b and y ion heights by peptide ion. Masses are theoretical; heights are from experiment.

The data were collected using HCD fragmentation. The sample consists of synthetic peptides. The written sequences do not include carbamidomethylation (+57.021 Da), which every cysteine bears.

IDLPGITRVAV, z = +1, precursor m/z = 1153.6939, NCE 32
<peaks>
496.277	2% "b5"
545.341	2% "y5"
812.499	5% "y8"
866.509	3% "b8"
925.583	100% "y9"
1036.615	1% "b10"
</peaks>

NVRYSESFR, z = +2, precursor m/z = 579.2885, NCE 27
<peaks>
175.119	89% "y1"
214.119	29% "b2"
322.187	9% "y2"
370.220	28% "b3"
409.219	100% "y3"
472.733	8% "y7++"
522.267	9% "y8++"
533.283	7% "b4"
538.262	11% "y4"
620.315	6% "b5"
625.294	27% "y5"
749.358	70% "b6"
788.357	62% "y6"
836.390	37% "b7"
944.458	3% "y7"
983.458	40% "b8"
</peaks>

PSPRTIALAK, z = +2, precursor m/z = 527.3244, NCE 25
<peaks>
147.113	70% "y1"
185.092	19% "b2"
218.150	48% "y2"
326.692	4% "b6++"
331.234	8% "y3"
362.211	10% "b7++"
402.271	5% "y4"
418.753	17% "b8++"
435.282	38% "y8++"
454.272	38% "b9++"
478.798	10% "y9++"
652.378	8% "b6"
723.415	15% "b7"
836.499	68% "b8"
869.557	19% "y8"
907.536	100% "b9"
</peaks>

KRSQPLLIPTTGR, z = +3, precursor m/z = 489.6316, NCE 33
<peaks>
175.119	9% "y1"
232.140	1% "y2"
250.651	1% "b4++"
266.148	31% "y5++"
299.177	7% "b5++"
322.690	2% "y6++"
333.188	4% "y3"
355.719	34% "b6++"
372.235	1% "b3"
412.261	24% "b7++"
434.236	12% "y4"
468.803	4% "b8++"
500.294	7% "b4"
531.289	100% "y5"
597.347	1% "b5"
644.373	11% "y6"
710.431	6% "b6"
757.457	9% "y7"
823.515	19% "b7"
870.541	1% "y8"
936.599	4% "b8"
</peaks>

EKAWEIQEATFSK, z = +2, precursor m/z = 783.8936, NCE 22
<peaks>
147.113	5% "y1"
234.145	29% "y2"
258.145	36% "b2"
329.182	67% "b3"
381.213	16% "y3"
482.261	23% "y4"
515.261	32% "b4"
553.298	23% "y5"
644.304	27% "b5"
682.341	23% "y6"
719.372	36% "y12++"
757.388	22% "b6"
810.399	55% "y7"
885.446	5% "b7"
923.483	72% "y8"
1014.489	11% "b8"
1052.526	70% "y9"
1085.526	13% "b9"
1186.574	13% "b10"
1238.605	64% "y10"
1309.642	100% "y11"
1333.642	5% "b11"
1420.674	5% "b12"
</peaks>

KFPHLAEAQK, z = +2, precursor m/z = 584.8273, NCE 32
<peaks>
147.113	24% "y1"
275.171	3% "y2"
276.171	26% "b2"
346.208	7% "y3"
398.719	41% "y7++"
412.227	3% "b7++"
447.246	100% "y8++"
447.745	46% "b8++"
475.251	5% "y4"
511.775	4% "b9++"
520.780	15% "y9++"
546.288	20% "y5"
659.372	35% "y6"
694.404	3% "b6"
796.431	19% "y7"
823.446	3% "b7"
893.484	96% "y8"
894.483	41% "b8"
1022.542	9% "b9"
1040.552	11% "y9"
</peaks>

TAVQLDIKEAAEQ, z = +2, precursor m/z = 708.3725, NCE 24
<peaks>
147.076	100% "y1"
173.092	47% "b2"
272.160	48% "b3"
276.119	36% "y2"
347.156	24% "y3"
400.219	49% "b4"
418.193	7% "y4"
499.779	2% "b9++"
513.303	45% "b5"
535.298	5% "b10++"
547.236	8% "y5"
570.817	7% "b11++"
572.796	34% "y10++"
622.330	62% "y11++"
628.330	30% "b6"
635.338	20% "b12++"
657.849	2% "y12++"
675.331	46% "y6"
741.414	36% "b7"
788.415	28% "y7"
869.509	5% "b8"
903.442	88% "y8"
1016.526	79% "y9"
1069.589	30% "b10"
1140.626	48% "b11"
1144.584	47% "y10"
1243.653	10% "y11"
1269.668	57% "b12"
</peaks>

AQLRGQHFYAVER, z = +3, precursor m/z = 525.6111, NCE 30
<peaks>
175.119	14% "y1"
200.103	7% "b2"
304.162	3% "y2"
313.187	1% "b3"
319.169	1% "y5++"
327.688	1% "b6++"
392.703	3% "y6++"
396.217	68% "b7++"
403.230	9% "y3"
461.233	13% "y7++"
469.288	1% "b4"
469.751	38% "b8++"
474.267	47% "y4"
551.283	14% "b9++"
553.773	2% "y9++"
586.802	11% "b10++"
631.823	3% "y10++"
636.336	2% "b11++"
637.330	100% "y5"
654.368	33% "b6"
688.365	26% "y11++"
700.857	3% "b12++"
752.394	6% "y12++"
784.399	50% "y6"
791.427	35% "b7"
921.458	3% "y7"
938.495	2% "b8"
</peaks>

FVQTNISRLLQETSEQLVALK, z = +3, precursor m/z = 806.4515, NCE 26
<peaks>
147.113	15% "y1"
247.144	42% "b2"
260.197	12% "y2"
331.234	29% "y3"
375.203	28% "b3"
430.302	15% "y4"
473.759	24% "b8++"
476.250	7% "b4"
494.787	4% "y9++"
530.301	17% "b9++"
543.386	9% "y5"
559.309	2% "y10++"
586.843	10% "b10++"
590.293	5% "b5"
623.338	5% "y11++"
650.872	9% "b11++"
671.445	8% "y6"
703.377	6% "b6"
715.394	15% "b12++"
765.917	3% "b13++"
800.488	10% "y7"
814.473	8% "y14++"
857.989	46% "y15++"
887.520	39% "y8"
914.531	33% "y16++"
937.984	5% "b16++"
946.510	9% "b8"
971.552	50% "y17++"
988.567	37% "y9"
994.526	6% "b17++"
1022.076	98% "y18++"
1059.595	19% "b9"
1079.579	3% "b19++"
1086.105	100% "y19++"
1117.610	34% "y10"
1135.639	6% "y20++"
1136.121	6% "b20++"
1172.679	22% "b10"
1245.668	31% "y11"
1300.737	4% "b11"
1358.753	3% "y12"
1429.780	4% "b12"
</peaks>

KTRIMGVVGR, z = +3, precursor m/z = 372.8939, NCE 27
<peaks>
166.108	2% "y3++"
175.119	7% "y1"
215.642	1% "y4++"
232.140	8% "y2"
315.691	1% "b5++"
331.209	20% "y3"
366.215	3% "y7++"
393.736	1% "b7++"
444.266	10% "y8++"
487.299	16% "y5"
494.790	100% "y9++"
499.335	1% "b4"
618.339	4% "y6"
687.397	2% "b6"
731.423	3% "y7"
786.465	1% "b7"
</peaks>

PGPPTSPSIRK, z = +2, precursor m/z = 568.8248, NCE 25
<peaks>
147.113	5% "y1"
155.081	7% "b2"
252.134	3% "b3"
349.187	2% "b4"
443.261	1% "y8++"
491.788	100% "y9++"
495.772	2% "b10++"
520.298	23% "y10++"
537.267	4% "b6"
600.383	4% "y5"
687.415	2% "y6"
788.462	3% "y7"
885.515	14% "y8"
982.568	2% "y9"
1039.589	4% "y10"
</peaks>

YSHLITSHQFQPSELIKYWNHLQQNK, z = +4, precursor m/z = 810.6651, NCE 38
<peaks>
147.113	44% "y1"
251.103	12% "b2"
261.156	33% "y2"
388.162	100% "b3"
389.214	16% "y3"
501.246	43% "b4"
517.273	25% "y4"
534.267	47% "b9++"
534.273	47% "y8++"
614.330	26% "b5"
630.357	17% "y5"
671.831	22% "b11++"
767.416	27% "y6"
802.409	26% "b7"
842.428	33% "y20+++"
881.459	14% "y7"
949.500	15% "y15++"
1067.527	26% "b9"
1067.538	26% "y8"
1214.595	13% "b10"
1230.601	24% "y9"
1342.654	15% "b11"
1358.696	20% "y10"
</peaks>

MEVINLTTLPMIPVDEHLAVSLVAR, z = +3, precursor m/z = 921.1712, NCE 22
<peaks>
175.119	3% "y1"
246.156	1% "y2"
261.090	14% "b2"
345.224	1% "y3"
360.159	27% "b3"
458.309	1% "y4"
473.243	11% "b4"
545.341	1% "y5"
547.819	1% "y10++"
587.286	10% "b5"
644.409	1% "y6"
700.370	17% "b6"
703.394	25% "y13++"
715.446	2% "y7"
759.936	4% "y14++"
801.417	7% "b7"
825.456	1% "y15++"
828.530	1% "y8"
873.982	100% "y16++"
902.465	7% "b8"
930.524	20% "y17++"
965.589	1% "y9"
981.048	18% "y18++"
1015.549	9% "b9"
1031.572	38% "y19++"
1088.114	9% "y20++"
1145.135	16% "y21++"
1201.677	6% "y22++"
1209.659	1% "y11"
1405.780	10% "y13"
1746.957	2% "y16"
</peaks>

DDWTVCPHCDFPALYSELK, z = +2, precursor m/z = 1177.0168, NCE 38
<peaks>
147.113	72% "y1"
231.061	38% "b2"
260.197	100% "y2"
417.140	75% "b3"
476.271	74% "y4"
518.188	73% "b4"
639.335	71% "y5"
740.350	36% "y12++"
752.419	15% "y6"
788.877	14% "y13++"
920.509	87% "y8"
1067.577	31% "y9"
1286.457	28% "b10"
1342.635	42% "y11"
1433.525	24% "b11"
1576.746	11% "y13"
</peaks>